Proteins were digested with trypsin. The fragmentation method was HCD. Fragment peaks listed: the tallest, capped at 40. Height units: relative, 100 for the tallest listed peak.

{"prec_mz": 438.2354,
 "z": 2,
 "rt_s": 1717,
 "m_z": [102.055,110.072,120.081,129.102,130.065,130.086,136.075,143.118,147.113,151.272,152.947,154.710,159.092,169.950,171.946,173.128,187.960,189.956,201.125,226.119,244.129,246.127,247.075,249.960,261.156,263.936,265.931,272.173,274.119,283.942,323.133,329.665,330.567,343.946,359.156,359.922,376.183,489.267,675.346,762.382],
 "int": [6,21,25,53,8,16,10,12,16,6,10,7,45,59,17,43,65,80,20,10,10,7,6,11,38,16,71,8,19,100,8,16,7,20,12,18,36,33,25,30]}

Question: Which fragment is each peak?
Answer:
- 129.102: y1-H2O
- 130.086: y1-NH3
- 147.113: y1
- 159.092: immonium W
- 173.128: a2
- 201.125: b2
- 244.129: y2-NH3
- 261.156: y2
- 329.665: y5-NH3++
- 359.156: y3-NH3
- 376.183: y3
- 489.267: y4
- 675.346: y5
- 762.382: y6

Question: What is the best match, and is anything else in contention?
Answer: {"LSWLDNK": "confident"}

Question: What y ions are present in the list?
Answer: y1, y2, y3, y4, y5 and y6.